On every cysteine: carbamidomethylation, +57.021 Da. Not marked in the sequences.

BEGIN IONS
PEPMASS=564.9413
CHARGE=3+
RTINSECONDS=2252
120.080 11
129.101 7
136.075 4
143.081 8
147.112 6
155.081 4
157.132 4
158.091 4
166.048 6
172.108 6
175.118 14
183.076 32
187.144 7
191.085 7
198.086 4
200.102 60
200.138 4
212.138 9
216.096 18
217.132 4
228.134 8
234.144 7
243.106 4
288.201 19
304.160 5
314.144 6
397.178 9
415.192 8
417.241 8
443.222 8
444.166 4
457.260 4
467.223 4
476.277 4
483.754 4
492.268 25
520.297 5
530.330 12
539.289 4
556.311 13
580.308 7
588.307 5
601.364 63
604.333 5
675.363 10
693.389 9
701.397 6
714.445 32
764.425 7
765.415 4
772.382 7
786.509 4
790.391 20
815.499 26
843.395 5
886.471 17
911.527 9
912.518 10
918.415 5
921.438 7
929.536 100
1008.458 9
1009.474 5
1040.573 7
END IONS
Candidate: SQINIESMDAQEISK (prob. 99%)
Modifications: none
Chemical formula: C69H117N19O28S
Calculated mass: 1691.8036 Da
Precursor error: -0.9 ppm
Source protein: DnaJ homolog subfamily C member 10 (dnj-27, Q9XWE1)
Position in protein: 310-324
Taxon: Caenorhabditis elegans
Stretches of unproven order: S1-Q2, I3-N4, E12-I13
Explained peaks: [(129.10, "y1-H2O"), (147.11, "y1"), (198.09, "b2-H2O"), (216.10, "b2"), (234.14, "y2"), (443.22, "b4"), (476.28, "y4"), (539.29, "b5-NH3"), (556.31, "b5"), (604.33, "y5"), (675.36, "y6"), (772.38, "b7"), (790.39, "y7"), (921.44, "y8"), (1008.46, "y9")]

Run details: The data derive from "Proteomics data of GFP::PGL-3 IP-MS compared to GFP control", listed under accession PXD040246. The sample material stems from Caenorhabditis elegans. Digested with trypsin. The mass spectrometer used was Orbitrap Exploris 480, with HCD as the fragmentation method.